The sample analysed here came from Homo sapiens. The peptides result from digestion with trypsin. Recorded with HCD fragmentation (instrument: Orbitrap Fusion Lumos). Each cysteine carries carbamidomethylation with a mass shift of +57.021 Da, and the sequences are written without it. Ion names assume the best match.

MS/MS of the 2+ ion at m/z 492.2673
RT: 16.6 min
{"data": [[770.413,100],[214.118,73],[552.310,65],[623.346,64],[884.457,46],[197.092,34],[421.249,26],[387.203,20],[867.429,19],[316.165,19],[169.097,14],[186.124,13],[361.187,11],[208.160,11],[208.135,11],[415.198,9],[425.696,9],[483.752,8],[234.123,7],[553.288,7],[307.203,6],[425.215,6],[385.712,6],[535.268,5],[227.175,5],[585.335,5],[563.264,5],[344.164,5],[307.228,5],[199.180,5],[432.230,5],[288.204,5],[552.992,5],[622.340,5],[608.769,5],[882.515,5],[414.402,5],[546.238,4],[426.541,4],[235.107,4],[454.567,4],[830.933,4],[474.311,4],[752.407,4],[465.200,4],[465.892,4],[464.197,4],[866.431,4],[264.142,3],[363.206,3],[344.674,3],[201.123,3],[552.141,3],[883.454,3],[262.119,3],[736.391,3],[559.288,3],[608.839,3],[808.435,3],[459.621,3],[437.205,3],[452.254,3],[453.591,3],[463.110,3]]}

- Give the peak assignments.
  208.160 (y2), 307.228 (y3), 552.310 (y5), 623.346 (y6), 770.413 (y7), 385.712 (y7(2+)), 884.457 (y8), 214.118 (b2), 361.187 (b3), 432.230 (b4), 563.264 (b5), 867.429 (y8-17), 197.092 (b2-17), 344.164 (b3-17), 415.198 (b4-17), 546.238 (b5-17), 186.124 (a2), 535.268 (a5), 483.752 (precursor-17(2+)), 234.123 (internal NF-28), 262.119 (internal NF), 464.197 (internal NFAM)

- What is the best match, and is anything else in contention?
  {"VNFAMNVGK(+4)": 0.99}